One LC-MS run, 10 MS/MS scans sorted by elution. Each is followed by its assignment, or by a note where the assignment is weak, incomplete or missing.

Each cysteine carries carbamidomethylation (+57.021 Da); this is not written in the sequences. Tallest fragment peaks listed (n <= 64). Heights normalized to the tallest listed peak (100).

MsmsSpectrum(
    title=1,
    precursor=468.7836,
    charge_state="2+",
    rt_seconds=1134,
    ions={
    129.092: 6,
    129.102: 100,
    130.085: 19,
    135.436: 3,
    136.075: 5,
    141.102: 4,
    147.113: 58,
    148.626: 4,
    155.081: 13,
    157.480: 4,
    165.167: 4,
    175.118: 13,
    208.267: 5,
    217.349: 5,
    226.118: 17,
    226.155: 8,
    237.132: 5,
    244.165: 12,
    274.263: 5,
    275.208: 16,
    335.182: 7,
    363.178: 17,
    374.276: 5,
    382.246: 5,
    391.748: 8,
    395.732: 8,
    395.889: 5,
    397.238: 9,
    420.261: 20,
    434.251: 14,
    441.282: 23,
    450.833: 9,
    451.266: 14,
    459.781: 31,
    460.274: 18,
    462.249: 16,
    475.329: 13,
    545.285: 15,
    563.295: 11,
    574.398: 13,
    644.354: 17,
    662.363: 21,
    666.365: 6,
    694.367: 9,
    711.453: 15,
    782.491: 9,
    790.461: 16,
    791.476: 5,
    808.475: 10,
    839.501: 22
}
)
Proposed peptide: PGAHVTVKK
Confidence: near certain, 99%
Monoisotopic mass: 935.5553 Da | Cleavages seen: 8 of 8 | Precursor neutral mass: 935.553 Da
Annotated peaks: 129.102 -> y1-H2O+ | 130.085 -> y1-NH3+ | 147.113 -> y1+ | 155.081 -> b2+ | 226.118 -> b3+ | 275.208 -> y2+ | 335.182 -> a4+ | 363.178 -> b4+ | 374.276 -> y3+ | 391.748 -> y7++ | 395.732 -> b8++ | 420.261 -> y8++ | 434.251 -> a5+ | 459.781 -> precursor-H2O++ | 460.274 -> precursor-NH3++ | 462.249 -> b5+ | 475.329 -> y4+ | 545.285 -> b6-H2O+ | 563.295 -> b6+ | 574.398 -> y5+ | 644.354 -> b7-H2O+ | 662.363 -> b7+ | 711.453 -> y6+ | 782.491 -> y7+ | 790.461 -> b8+ | 839.501 -> y8+

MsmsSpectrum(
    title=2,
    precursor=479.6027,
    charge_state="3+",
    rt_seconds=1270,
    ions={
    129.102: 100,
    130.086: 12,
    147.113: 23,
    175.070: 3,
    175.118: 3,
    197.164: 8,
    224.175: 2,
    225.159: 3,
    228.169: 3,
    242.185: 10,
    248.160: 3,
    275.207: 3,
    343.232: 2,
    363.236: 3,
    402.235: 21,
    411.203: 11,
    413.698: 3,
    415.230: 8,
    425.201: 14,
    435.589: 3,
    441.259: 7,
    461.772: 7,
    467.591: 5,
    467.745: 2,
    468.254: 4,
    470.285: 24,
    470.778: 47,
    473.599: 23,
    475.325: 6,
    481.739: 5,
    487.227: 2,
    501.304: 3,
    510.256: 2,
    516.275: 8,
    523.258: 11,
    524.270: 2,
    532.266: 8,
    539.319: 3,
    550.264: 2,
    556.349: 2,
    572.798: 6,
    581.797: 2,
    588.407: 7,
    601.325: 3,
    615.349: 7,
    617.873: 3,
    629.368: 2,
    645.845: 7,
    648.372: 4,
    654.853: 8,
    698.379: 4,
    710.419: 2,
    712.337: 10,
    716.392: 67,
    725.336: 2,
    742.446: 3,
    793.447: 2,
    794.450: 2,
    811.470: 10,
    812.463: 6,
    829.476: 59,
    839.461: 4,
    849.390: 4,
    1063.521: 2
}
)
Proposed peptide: DSQRPGAHLTVKK
Confidence: near certain, 99%
Monoisotopic mass: 1435.7896 Da | Cleavages seen: 9 of 12 | Precursor neutral mass: 1435.786 Da | Termini: one end was not made by the enzyme
Annotated peaks: 129.102 -> y1-H2O+ | 130.086 -> y1-NH3+ | 147.113 -> y1+ | 175.070 -> a2+ | 275.207 -> y2+ | 363.236 -> y6++ | 425.201 -> b8++ | 441.259 -> y12+++ | 473.599 -> precursor-H2O+++ | 475.325 -> y4+ | 481.739 -> b9++ | 487.227 -> b4+ | 523.258 -> b10-H2O++ | 532.266 -> b10++ | 572.798 -> b11-H2O++ | 581.797 -> b11++ | 588.407 -> y5+ | 617.873 -> y11++ | 645.845 -> b12++ | 712.337 -> b7+ | 849.390 -> b8+ | 1063.521 -> b10+

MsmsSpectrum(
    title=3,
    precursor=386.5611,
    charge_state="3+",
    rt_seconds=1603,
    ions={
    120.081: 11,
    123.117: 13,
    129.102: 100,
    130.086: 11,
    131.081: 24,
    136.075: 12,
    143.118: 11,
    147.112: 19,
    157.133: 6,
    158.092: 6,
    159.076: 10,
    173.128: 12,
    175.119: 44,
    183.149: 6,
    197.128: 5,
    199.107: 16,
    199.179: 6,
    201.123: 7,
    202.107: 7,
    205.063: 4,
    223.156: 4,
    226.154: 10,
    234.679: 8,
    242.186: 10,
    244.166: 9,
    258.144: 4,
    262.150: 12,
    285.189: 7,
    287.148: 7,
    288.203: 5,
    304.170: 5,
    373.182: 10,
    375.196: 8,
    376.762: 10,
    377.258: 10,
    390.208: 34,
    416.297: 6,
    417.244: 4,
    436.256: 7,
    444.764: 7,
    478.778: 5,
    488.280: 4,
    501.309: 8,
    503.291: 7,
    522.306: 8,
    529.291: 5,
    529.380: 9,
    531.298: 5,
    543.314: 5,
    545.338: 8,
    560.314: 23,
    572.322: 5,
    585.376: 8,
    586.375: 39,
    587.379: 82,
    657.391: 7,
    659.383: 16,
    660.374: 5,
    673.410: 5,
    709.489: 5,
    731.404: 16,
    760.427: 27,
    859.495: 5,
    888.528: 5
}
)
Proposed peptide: LSPKAATLAER isolated at M+1
Confidence: very likely, 90%
Monoisotopic mass: 1155.6612 Da | Cleavages seen: 7 of 10 | Precursor neutral mass: 1156.661 Da (M+1 peak)
Annotated peaks: 158.092 -> y1-NH3+ | 173.128 -> a2+ | 175.119 -> y1+ | 201.123 -> b2+ | 375.196 -> y3+ | 478.778 -> y9++ | 488.280 -> y4+ | 660.374 -> y6+ | 731.404 -> y7+ | 859.495 -> y8+

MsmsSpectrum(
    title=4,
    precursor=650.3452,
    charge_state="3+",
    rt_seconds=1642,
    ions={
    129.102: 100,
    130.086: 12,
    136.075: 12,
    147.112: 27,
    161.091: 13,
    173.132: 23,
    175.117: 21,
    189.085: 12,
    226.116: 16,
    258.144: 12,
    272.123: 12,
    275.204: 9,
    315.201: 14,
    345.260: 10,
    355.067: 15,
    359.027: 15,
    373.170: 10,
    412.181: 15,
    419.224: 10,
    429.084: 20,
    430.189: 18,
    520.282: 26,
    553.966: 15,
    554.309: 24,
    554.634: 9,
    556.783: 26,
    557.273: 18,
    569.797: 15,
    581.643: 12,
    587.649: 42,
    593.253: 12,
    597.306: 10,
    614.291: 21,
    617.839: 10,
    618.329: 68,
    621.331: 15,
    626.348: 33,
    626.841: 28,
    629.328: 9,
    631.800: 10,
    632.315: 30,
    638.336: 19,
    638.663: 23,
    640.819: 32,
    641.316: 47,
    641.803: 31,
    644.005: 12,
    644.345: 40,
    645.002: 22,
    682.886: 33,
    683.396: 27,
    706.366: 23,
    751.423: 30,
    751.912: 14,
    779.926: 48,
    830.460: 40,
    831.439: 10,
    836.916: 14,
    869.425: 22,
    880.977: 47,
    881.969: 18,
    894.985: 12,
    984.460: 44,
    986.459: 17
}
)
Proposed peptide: STTTGHLIYKCGGIDK(+42.05)R
Confidence: very likely, 85%
Not ruled out: other (long shot, 15%)
Monoisotopic mass: 1948.0200 Da | Cleavages seen: 10 of 16 | Precursor neutral mass: 1948.014 Da
Annotated peaks: 136.075 -> imm Y | 161.091 -> a2+ | 173.132 -> y2++ | 175.117 -> y1+ | 189.085 -> b2+ | 272.123 -> b3-H2O+ | 345.260 -> y2+ | 373.170 -> b4-H2O+ | 430.189 -> b5-H2O+ | 553.966 -> y14+++ | 569.797 -> y9++ | 587.649 -> y15+++ | 617.839 -> y10-NH3++ | 621.331 -> y16+++ | 626.348 -> y10++ | 644.345 -> precursor-H2O+++ | 682.886 -> y11++ | 751.423 -> y12++ | 779.926 -> y13++ | 830.460 -> y14++ | 880.977 -> y15++

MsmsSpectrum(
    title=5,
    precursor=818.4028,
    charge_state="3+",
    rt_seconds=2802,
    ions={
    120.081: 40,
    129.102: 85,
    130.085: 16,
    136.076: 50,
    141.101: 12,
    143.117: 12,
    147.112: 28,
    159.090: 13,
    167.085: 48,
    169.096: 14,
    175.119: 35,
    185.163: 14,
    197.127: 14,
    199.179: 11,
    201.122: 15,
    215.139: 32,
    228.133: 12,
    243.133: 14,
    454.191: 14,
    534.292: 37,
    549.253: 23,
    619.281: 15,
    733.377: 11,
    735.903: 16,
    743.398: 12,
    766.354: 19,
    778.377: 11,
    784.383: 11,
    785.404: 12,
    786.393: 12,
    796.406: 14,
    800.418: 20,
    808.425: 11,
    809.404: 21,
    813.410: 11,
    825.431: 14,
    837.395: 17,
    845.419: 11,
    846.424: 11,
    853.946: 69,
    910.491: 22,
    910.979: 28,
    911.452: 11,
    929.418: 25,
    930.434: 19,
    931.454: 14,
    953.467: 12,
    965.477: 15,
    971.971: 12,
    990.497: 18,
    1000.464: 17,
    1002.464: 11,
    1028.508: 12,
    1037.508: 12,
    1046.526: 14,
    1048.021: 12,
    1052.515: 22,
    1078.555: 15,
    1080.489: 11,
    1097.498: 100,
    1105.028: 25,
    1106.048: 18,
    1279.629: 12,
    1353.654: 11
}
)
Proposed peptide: EINDCIGGTVLNISKSGSCSAIR isolated at M+2
Confidence: near certain, 99%
Monoisotopic mass: 2450.1894 Da | Cleavages seen: 11 of 22 | Precursor neutral mass: 2452.187 Da (M+2 peak)
Annotated peaks: 175.119 -> y1+ | 215.139 -> a2+ | 228.133 -> internal IGG | 243.133 -> b2+ | 454.191 -> b4-H2O+ | 825.431 -> y16++ | 837.395 -> y8+ | 845.419 -> y17-NH3++ | 853.946 -> y17++ | 910.491 -> y18++ | 965.477 -> y9+ | 990.497 -> y19++ | 1048.021 -> y20++ | 1052.515 -> y10+ | 1105.028 -> y21++ | 1279.629 -> y12+

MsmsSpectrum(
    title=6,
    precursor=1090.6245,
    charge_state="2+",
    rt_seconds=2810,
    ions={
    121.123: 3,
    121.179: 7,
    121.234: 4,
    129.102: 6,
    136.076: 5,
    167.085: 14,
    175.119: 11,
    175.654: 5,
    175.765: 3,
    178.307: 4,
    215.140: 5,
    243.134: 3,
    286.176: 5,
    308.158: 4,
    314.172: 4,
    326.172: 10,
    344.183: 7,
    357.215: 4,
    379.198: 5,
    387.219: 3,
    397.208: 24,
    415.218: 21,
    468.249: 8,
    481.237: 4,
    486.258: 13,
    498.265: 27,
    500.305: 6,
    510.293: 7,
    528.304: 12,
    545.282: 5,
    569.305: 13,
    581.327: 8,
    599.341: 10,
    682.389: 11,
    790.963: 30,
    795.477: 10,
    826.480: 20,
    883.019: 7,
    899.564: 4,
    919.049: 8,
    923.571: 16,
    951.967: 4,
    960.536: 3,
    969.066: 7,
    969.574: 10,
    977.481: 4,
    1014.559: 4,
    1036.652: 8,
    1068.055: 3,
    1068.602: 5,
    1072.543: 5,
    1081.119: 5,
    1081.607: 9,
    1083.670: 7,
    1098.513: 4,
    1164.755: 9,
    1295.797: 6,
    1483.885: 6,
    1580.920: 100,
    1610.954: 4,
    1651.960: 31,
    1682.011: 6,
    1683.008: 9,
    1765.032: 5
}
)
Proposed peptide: EITALAPSTMKIKIIAPPER isolated at M+1
Confidence: near certain, 99%
Monoisotopic mass: 2178.2446 Da | Cleavages seen: 15 of 19 | Precursor neutral mass: 2179.234 Da (M+1 peak)
Annotated peaks: 175.119 -> y1+ | 215.140 -> a2+ | 243.134 -> b2+ | 286.176 -> internal ITA | 326.172 -> b3-H2O+ | 344.183 -> b3+ | 357.215 -> internal TALA | 397.208 -> b4-H2O+ | 415.218 -> b4+ | 481.237 -> y4-NH3+ | 498.265 -> y4+ | 500.305 -> a5+ | 510.293 -> b5-H2O+ | 528.304 -> b5+ | 569.305 -> y5+ | 581.327 -> b6-H2O+ | 599.341 -> b6+ | 682.389 -> y6+ | 790.963 -> y14++ | 795.477 -> y7+ | 826.480 -> y15++ | 883.019 -> y16++ | 923.571 -> y8+ | 969.066 -> y18++ | 969.574 -> y18++ isotope | 1036.652 -> y9+ | 1081.119 -> precursor-H2O++ | 1081.607 -> precursor-NH3++ | 1164.755 -> y10+ | 1295.797 -> y11+ | 1483.885 -> y13+ | 1580.920 -> y14+ | 1610.954 -> b15+ | 1651.960 -> y15+ | 1682.011 -> b16+ | 1683.008 -> b16+ isotope | 1765.032 -> y16+

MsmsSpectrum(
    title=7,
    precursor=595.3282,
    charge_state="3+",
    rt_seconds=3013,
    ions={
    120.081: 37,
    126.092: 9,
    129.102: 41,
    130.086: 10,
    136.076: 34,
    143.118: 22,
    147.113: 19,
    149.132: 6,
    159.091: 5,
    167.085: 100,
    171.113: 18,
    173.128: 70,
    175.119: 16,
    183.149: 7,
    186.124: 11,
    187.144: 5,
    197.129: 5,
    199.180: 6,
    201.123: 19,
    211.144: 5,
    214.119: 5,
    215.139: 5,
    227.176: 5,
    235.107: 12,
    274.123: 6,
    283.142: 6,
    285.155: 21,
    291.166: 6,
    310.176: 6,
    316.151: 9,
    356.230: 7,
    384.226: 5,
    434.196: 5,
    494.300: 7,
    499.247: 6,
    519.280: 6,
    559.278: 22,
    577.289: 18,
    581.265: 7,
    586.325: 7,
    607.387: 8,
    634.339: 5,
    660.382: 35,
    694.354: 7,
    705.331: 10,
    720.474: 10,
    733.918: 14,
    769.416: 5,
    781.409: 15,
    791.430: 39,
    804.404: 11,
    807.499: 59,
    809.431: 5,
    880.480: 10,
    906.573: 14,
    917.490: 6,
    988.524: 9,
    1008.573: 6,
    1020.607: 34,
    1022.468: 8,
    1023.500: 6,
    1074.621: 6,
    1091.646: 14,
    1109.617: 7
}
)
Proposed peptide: SIDFPLTKVYVVEGSK isolated at M+2
Confidence: near certain, 99%
Monoisotopic mass: 1780.9611 Da | Cleavages seen: 10 of 15 | Precursor neutral mass: 1782.963 Da (M+2 peak)
Annotated peaks: 120.081 -> imm F | 129.102 -> y1-H2O+ | 130.086 -> y1-NH3+ | 136.076 -> imm Y | 147.113 -> y1+ | 173.128 -> a2+ | 201.123 -> b2+ | 291.166 -> y3+ | 316.151 -> b3+ | 519.280 -> y5+ | 660.382 -> y12++ | 733.918 -> y13++ | 781.409 -> y7+ | 791.430 -> y14++ | 809.431 -> b15-H2O++ | 880.480 -> y8+ | 1008.573 -> y9+ | 1109.617 -> y10+

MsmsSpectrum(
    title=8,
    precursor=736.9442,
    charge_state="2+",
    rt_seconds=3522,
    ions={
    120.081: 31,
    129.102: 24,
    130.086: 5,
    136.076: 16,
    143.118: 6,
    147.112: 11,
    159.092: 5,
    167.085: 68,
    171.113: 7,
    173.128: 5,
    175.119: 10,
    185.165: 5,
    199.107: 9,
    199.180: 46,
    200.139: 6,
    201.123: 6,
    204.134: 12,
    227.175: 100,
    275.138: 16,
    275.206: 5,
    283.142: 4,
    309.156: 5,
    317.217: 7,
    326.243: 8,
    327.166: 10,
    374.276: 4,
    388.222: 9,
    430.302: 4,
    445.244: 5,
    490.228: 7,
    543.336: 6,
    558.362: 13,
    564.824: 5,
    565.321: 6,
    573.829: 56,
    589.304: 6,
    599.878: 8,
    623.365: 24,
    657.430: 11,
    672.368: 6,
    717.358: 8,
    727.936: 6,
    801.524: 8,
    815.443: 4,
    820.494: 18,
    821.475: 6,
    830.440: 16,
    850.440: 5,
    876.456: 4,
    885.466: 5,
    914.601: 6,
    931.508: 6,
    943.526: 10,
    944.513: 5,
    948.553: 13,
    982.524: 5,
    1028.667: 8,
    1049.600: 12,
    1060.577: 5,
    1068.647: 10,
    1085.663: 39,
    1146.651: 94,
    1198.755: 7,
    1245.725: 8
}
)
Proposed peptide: (+27.99)-VFIGNLNTLVVKK
Confidence: likely, 80%
Not ruled out: other (long shot, 20%)
Precursor neutral mass: 1471.874 Da
Annotated peaks: 120.081 -> imm F | 129.102 -> y1-H2O+ | 130.086 -> y1-NH3+ | 147.112 -> y1+ | 275.138 -> b2+ | 275.206 -> y2+ | 374.276 -> y3+ | 388.222 -> b3+ | 445.244 -> b4+ | 543.336 -> y10++ | 599.878 -> y11++ | 672.368 -> b6+ | 727.936 -> precursor-H2O++ | 801.524 -> y7+ | 914.601 -> y8+ | 982.524 -> b9-H2O+ | 1068.647 -> y10-NH3+ | 1085.663 -> y10+ | 1198.755 -> y11+
Probably mixed in: LLVPTQYVGAIIGK, 2+, precursor 736.45. Ions: 204.134 -> y2+ | 227.175 -> b2+ | 317.217 -> y3+ | 326.243 -> b3+ | 430.302 -> y4+ | 558.362 -> y6+ | 657.430 -> y7+ | 820.494 -> y8+ | 948.553 -> y9+ | 1049.600 -> y10+ | 1146.651 -> y11+ | 1245.725 -> y12+

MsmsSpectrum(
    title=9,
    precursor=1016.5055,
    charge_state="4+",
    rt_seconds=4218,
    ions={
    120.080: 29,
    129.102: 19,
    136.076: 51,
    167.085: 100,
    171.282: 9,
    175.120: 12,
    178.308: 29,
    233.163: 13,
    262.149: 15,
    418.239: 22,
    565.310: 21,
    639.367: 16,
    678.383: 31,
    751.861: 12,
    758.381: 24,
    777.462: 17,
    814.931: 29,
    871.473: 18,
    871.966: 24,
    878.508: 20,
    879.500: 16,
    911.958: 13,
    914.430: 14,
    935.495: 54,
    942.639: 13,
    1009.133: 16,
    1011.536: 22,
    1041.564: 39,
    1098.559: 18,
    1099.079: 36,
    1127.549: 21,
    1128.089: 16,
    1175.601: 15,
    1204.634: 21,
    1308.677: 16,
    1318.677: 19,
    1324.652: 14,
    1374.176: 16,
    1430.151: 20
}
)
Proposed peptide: AK(+42.05)NPWPNVDAHSGVLLQYYGMTEMNYYTVLFGVSR
Confidence: long shot, 35%
Not ruled out: other (likely, 65%)
Precursor neutral mass: 4061.993 Da
Annotated peaks: 120.080 -> imm F | 136.076 -> imm Y | 175.120 -> y1+ | 262.149 -> y2+ | 418.239 -> y4+ | 565.310 -> y5+ | 639.367 -> b5+ | 678.383 -> y6+ | 758.381 -> b14++ | 777.462 -> y7+ | 814.931 -> b15++ | 871.473 -> b16++ | 878.508 -> y8+ | 935.495 -> b17++ | 1041.564 -> y9+ | 1098.559 -> b19++ | 1204.634 -> y10+ | 1318.677 -> y11+

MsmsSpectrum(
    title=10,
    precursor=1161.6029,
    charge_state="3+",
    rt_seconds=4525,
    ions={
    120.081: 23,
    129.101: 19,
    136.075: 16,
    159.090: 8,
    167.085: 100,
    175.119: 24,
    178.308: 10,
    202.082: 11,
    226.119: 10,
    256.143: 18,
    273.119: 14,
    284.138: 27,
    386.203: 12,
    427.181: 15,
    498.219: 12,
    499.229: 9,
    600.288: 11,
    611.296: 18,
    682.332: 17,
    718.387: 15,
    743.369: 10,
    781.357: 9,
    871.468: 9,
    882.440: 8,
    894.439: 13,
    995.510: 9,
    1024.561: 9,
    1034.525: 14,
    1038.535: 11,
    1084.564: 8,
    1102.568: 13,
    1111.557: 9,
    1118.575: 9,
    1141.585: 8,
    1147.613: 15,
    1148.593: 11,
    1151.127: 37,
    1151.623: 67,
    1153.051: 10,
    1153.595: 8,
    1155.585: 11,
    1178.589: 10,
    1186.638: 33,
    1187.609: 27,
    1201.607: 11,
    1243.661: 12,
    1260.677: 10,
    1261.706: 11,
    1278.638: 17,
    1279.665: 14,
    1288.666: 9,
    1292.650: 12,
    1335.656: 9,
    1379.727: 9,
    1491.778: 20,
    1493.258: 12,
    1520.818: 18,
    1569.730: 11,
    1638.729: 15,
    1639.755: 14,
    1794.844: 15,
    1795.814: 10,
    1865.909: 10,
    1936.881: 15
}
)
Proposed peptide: NTPWPEAEAIAPQVGNDAVFLILYKELYYR isolated at M+2
Confidence: very likely, 90%
Monoisotopic mass: 3479.7765 Da | Cleavages seen: 9 of 29 | Precursor neutral mass: 3481.787 Da (M+2 peak)
Annotated peaks: 120.081 -> imm F | 136.075 -> imm Y | 159.090 -> imm W | 175.119 -> y1+ | 427.181 -> internal PEAE | 498.219 -> internal PEAEA | 499.229 -> b4+ | 743.369 -> y5+ | 871.468 -> y6+ | 1034.525 -> y7+ | 1147.613 -> y8+ | 1151.127 -> y19++ | 1151.623 -> y19++ isotope | 1186.638 -> y20++ | 1243.661 -> y9-NH3+ | 1260.677 -> y9+ | 1491.778 -> y26++

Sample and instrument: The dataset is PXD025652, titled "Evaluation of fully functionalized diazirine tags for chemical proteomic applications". The sample analysed here came from Homo sapiens. Protease used: trypsin. Instrument = Orbitrap Fusion Lumos; fragmentation = HCD.